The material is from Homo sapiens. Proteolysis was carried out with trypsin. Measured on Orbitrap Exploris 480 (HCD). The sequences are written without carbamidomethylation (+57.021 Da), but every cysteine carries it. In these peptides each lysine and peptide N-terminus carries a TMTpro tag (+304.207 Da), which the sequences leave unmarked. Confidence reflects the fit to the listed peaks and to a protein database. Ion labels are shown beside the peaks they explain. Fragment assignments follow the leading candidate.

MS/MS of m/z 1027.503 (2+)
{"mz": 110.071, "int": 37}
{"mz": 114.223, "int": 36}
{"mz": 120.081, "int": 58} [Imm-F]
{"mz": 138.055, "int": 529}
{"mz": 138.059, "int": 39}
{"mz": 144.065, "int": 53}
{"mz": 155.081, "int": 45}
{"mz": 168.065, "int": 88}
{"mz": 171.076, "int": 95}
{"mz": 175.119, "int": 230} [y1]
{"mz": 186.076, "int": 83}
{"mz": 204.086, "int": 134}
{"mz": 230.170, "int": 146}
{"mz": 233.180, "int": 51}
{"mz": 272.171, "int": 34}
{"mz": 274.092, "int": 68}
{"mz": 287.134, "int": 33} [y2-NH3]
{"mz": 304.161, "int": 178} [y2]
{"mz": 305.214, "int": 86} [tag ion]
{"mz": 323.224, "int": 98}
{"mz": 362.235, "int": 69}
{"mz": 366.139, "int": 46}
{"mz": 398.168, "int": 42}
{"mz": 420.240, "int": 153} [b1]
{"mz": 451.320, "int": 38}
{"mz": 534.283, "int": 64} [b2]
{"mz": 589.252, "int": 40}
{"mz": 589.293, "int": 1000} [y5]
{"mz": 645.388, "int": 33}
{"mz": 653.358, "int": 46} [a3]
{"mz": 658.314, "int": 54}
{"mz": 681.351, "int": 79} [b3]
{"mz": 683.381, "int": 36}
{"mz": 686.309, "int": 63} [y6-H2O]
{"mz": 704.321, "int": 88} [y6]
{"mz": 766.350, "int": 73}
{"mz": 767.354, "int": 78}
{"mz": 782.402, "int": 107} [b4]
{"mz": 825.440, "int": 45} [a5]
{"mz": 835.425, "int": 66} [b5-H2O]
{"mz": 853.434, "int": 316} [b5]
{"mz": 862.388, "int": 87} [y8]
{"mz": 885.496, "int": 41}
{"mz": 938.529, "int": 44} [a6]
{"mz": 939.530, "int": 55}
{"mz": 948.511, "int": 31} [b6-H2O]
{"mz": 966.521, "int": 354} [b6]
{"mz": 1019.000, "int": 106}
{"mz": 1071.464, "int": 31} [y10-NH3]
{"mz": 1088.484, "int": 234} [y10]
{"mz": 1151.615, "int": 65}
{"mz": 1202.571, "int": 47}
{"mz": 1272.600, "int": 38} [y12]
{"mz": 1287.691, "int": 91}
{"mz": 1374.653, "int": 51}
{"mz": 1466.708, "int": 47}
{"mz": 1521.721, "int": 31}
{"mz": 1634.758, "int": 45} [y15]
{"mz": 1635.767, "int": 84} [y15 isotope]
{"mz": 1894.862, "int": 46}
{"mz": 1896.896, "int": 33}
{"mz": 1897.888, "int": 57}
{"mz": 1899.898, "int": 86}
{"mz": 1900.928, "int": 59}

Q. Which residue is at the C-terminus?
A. Arginine, symbol R.

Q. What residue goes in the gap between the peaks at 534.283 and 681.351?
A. It works out to 147.068, which fits phenylalanine (F) (residue mass 147.068).

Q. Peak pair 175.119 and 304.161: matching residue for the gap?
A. The gap equals 129.042 and corresponds to glutamate (E), which has a residue mass of 129.043.

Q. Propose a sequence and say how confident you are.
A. DNFTAIPEGTN[Deamidated]GVEER
How sure: 99%
Also possible: none in contention

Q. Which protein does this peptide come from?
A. Dihydropyrimidinase-related protein 3 (DPYSL3, Q14195), residues 346 to 361.

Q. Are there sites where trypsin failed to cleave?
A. No missed sites.

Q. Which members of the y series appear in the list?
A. y1, y2, y5, y6, y8, y10, y12 and y15.

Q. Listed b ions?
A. b1, b2, b3, b4, b5 and b6.